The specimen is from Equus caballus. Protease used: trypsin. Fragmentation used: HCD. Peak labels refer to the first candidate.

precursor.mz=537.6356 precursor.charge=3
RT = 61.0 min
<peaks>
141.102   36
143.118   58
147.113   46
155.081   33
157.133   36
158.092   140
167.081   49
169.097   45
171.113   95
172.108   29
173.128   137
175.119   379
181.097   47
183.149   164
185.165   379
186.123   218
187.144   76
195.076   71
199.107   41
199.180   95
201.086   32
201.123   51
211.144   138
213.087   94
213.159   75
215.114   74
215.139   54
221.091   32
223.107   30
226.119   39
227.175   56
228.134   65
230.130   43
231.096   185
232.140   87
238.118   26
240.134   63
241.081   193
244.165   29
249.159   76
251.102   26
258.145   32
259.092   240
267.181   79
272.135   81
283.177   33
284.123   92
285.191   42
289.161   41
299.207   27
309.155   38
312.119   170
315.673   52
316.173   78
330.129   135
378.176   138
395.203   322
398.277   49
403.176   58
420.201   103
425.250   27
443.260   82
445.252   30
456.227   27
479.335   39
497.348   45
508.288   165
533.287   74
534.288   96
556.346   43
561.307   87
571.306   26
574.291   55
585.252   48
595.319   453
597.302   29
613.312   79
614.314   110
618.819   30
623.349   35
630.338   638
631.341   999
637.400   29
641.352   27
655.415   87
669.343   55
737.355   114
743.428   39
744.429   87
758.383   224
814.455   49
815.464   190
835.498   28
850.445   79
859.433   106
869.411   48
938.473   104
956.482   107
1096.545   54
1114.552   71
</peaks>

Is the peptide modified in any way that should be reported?
Nope.

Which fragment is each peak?
y_5 (595.319); y_1 (175.119); a_2 (185.165); y_3 (395.203); y_6 (758.383); y_4 (508.288); y_1-NH3 (158.092); y_3-NH3 (378.176); y_8 (956.482); y_7 (859.433); y_8-H2O (938.473); b_7 (655.415); y_2 (232.140); b_2 (213.159); y_2-NH3 (215.114); y_10 (1114.552); int(VSA-H2O) (240.134); y_10-H2O (1096.545); b_4 (398.277); b_5 (497.348); int(GKV) (285.191); y_5-H2O++ (289.161); b_5-H2O (479.335); int(VSA) (258.145); b_7-H2O (637.400); b_9-H2O (835.498); int(IGK) (299.207)

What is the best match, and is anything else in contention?
1) VIGKVSAPTYSIYGR, almost certain, 99%
Probably co-isolated: EEALPLMNR, charge 2, m/z 536.78; its peaks: b_2 (259.092); b_3 (330.129); y_3 (420.201); y_4 (533.287); y_5 (630.338); y_6 (743.428); y_7 (814.455)